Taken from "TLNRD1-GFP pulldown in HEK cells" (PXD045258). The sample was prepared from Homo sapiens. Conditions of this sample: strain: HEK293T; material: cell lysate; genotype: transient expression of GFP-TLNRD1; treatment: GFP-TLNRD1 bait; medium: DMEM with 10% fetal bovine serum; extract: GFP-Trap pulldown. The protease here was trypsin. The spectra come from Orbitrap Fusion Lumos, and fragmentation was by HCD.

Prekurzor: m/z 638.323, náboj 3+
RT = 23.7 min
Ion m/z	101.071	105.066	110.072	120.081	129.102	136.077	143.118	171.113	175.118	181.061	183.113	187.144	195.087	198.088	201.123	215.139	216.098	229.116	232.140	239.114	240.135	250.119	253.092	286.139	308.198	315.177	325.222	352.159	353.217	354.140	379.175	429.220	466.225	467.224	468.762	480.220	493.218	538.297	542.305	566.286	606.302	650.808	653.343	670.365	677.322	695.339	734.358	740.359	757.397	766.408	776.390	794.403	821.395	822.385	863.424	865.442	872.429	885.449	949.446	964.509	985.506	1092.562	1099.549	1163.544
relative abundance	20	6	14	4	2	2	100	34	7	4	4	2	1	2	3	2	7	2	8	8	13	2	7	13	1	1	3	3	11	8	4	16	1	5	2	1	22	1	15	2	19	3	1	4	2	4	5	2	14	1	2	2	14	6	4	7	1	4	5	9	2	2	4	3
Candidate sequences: {"GLSILT(+27.99)HDVQSQLNM(+15.99)GR": "80%", "GLS(+27.99)ILTHDVQSQLNM(+15.99)GR": "5%", "none of these": "15%"}
Too few site-determining ions to place the modification firmly.
Taxon: Homo sapiens
Matched peaks, taking the likeliest candidate: y1 at 175.118, y2 at 232.140, y3 at 379.175, y4 at 493.218, y5 at 606.302, y6 at 734.358, y7 at 821.395, y8 at 949.446, y10 at 1163.544, y11 2+ at 650.808, b2 at 171.113, b8 at 865.442, b9 at 964.509, b10 at 1092.562, y3-CH4SO at 315.177, y4-CH4SO at 429.220, y5-CH4SO at 542.305, y6-CH4SO at 670.365, y7-CH4SO at 757.397, y8-CH4SO at 885.449, y8-H2O 2+ at 466.225, y10-CH4SO at 1099.549, b3-H2O at 240.135, b4-H2O at 353.217, a2 at 143.118, int. LS-H2O at 183.113, int. QS-H2O at 198.088, int. LS at 201.123, int. QS at 216.098, int. HD at 253.092, int. HDV at 352.159, int. HDVQ at 480.220, immonium Q at 101.071, immonium H at 110.072